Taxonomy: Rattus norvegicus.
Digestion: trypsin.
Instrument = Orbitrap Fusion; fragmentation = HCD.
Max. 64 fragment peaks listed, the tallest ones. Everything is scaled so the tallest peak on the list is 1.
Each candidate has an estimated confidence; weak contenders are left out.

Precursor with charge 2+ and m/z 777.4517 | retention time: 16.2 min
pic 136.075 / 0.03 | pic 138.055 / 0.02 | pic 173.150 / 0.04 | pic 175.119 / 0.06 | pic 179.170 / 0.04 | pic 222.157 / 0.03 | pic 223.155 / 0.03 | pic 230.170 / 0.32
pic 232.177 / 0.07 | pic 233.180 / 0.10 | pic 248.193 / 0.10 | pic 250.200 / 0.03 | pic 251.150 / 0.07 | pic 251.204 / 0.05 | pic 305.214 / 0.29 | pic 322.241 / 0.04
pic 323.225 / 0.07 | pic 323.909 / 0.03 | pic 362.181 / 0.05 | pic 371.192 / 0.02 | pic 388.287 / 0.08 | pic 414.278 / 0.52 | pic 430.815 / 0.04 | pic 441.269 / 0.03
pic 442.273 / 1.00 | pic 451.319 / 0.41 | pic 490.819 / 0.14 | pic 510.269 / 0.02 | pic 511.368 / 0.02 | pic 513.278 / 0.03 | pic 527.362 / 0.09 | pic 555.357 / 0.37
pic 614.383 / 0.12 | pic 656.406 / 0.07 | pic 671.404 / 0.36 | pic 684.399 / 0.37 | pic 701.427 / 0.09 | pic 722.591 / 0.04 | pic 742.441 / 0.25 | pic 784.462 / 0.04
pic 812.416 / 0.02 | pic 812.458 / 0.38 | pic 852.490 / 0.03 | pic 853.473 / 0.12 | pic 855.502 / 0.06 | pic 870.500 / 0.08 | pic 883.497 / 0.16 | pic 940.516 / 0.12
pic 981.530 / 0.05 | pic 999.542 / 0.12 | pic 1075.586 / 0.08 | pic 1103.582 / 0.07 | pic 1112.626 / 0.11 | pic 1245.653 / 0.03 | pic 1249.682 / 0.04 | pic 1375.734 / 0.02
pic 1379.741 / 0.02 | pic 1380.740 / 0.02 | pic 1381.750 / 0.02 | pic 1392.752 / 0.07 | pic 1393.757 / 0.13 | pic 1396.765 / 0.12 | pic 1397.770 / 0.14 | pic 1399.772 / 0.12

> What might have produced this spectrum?
1) [TMTpro]-HLEQAGYK[TMTpro] (prob. 99%)

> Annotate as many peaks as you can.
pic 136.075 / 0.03 imm Y | pic 138.055 / 0.02 unknown | pic 173.150 / 0.04 unknown | pic 175.119 / 0.06 unknown | pic 179.170 / 0.04 unknown | pic 222.157 / 0.03 unknown | pic 223.155 / 0.03 unknown | pic 230.170 / 0.32 unknown
pic 232.177 / 0.07 unknown | pic 233.180 / 0.10 unknown | pic 248.193 / 0.10 unknown | pic 250.200 / 0.03 unknown | pic 251.150 / 0.07 unknown | pic 251.204 / 0.05 unknown | pic 305.214 / 0.29 cleaved tag | pic 322.241 / 0.04 unknown
pic 323.225 / 0.07 unknown | pic 323.909 / 0.03 unknown | pic 362.181 / 0.05 unknown | pic 371.192 / 0.02 int LEQ | pic 388.287 / 0.08 unknown | pic 414.278 / 0.52 a(1) | pic 430.815 / 0.04 unknown | pic 441.269 / 0.03 unknown
pic 442.273 / 1.00 b(1) | pic 451.319 / 0.41 y(1) | pic 490.819 / 0.14 unknown | pic 510.269 / 0.02 unknown | pic 511.368 / 0.02 unknown | pic 513.278 / 0.03 unknown | pic 527.362 / 0.09 a(2) | pic 555.357 / 0.37 b(2)
pic 614.383 / 0.12 y(2) | pic 656.406 / 0.07 a(3) | pic 671.404 / 0.36 y(3) | pic 684.399 / 0.37 b(3) | pic 701.427 / 0.09 unknown | pic 722.591 / 0.04 unknown | pic 742.441 / 0.25 y(4) | pic 784.462 / 0.04 a(4)
pic 812.416 / 0.02 unknown | pic 812.458 / 0.38 b(4) | pic 852.490 / 0.03 unknown | pic 853.473 / 0.12 y(5)-NH3 | pic 855.502 / 0.06 a(5) | pic 870.500 / 0.08 y(5) | pic 883.497 / 0.16 b(5) | pic 940.516 / 0.12 b(6)
pic 981.530 / 0.05 y(6)-H2O | pic 999.542 / 0.12 y(6) | pic 1075.586 / 0.08 a(7) | pic 1103.582 / 0.07 b(7) | pic 1112.626 / 0.11 y(7) | pic 1245.653 / 0.03 unknown | pic 1249.682 / 0.04 unknown | pic 1375.734 / 0.02 unknown
pic 1379.741 / 0.02 unknown | pic 1380.740 / 0.02 unknown | pic 1381.750 / 0.02 unknown | pic 1392.752 / 0.07 unknown | pic 1393.757 / 0.13 unknown | pic 1396.765 / 0.12 unknown | pic 1397.770 / 0.14 unknown | pic 1399.772 / 0.12 unknown

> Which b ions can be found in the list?
b1, b2, b3, b4, b5, b6 and b7.

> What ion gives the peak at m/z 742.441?
m/z 742.441 represents y(4), namely the last 4 residues (AGYK), charge 1+.

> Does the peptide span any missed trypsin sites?
Missed sites: 0.

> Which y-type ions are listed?
y1, y2, y3, y4, y5, y6 and y7.